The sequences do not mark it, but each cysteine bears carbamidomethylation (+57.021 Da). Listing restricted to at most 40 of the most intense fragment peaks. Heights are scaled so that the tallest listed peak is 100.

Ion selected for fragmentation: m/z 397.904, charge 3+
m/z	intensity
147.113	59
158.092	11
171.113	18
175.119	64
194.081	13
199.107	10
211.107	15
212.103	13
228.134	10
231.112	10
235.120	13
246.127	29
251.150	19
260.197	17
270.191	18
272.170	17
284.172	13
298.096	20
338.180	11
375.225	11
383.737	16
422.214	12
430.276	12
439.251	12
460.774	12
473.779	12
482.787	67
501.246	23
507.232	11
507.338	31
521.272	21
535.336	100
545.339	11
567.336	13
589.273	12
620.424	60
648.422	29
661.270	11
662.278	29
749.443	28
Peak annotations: 175.12 [y1]; 272.17 [y2]; 383.74 [y6++]; 482.79 [y8++]; 228.13 [b2]; 158.09 [y1-NH3]; 749.44 [y6-NH3]; 375.23 [y6-NH3++]; 473.78 [y8-H2O++]; 211.11 [b2-NH3]
Best candidate: VQPTPLRQPR
Probability: 0.90
Close rivals: -
PTMs: none; Calculated mass: 1190.6884 Da; Intensity explained: 28%; Cleavages seen: 4 of 9; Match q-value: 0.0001; Order not shown by the fragments: V1-Q2, P3-T4, P5-Q8

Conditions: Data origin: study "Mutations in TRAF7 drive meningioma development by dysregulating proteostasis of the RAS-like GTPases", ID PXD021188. Species sampled: Homo sapiens. Sample conditions: material: primary meningeal cells; extract: tryptic digest, total proteome. Cleaved with trypsin. Instrument for these spectra: Q Exactive HF.